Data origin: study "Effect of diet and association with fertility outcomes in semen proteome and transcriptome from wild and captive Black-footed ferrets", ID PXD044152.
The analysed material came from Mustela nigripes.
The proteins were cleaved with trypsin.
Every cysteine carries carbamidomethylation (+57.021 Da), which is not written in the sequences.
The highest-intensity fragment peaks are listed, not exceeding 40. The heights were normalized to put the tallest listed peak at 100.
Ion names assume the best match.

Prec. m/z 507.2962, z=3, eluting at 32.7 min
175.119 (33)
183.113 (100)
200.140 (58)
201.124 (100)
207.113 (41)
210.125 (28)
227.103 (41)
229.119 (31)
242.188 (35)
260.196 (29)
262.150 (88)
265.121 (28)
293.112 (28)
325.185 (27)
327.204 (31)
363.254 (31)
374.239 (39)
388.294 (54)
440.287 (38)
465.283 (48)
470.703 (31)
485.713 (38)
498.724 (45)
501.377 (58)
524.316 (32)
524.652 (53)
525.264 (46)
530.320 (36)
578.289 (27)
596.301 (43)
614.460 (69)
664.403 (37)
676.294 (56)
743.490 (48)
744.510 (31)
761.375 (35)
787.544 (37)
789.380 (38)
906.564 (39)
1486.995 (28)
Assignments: 260.196 y2 | 388.294 y3 | 501.377 y4 | 614.460 y5 | 743.490 y6 | 906.564 y7 | 327.204 b3 | 242.188 y2-H2O | 363.254 y6-H2O++ | 524.316 y9-NH3++ | 210.125 b2-H2O | 525.264 b5-H2O | 596.301 b6-H2O | 200.140 a2
Proposed peptides:
- QVVESAYEIIKLK (prob. 99%)
Mods: none
Mass error: +0.7 ppm
Matched intensity: 35%
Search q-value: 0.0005
Measured neutral mass: 1518.867 Da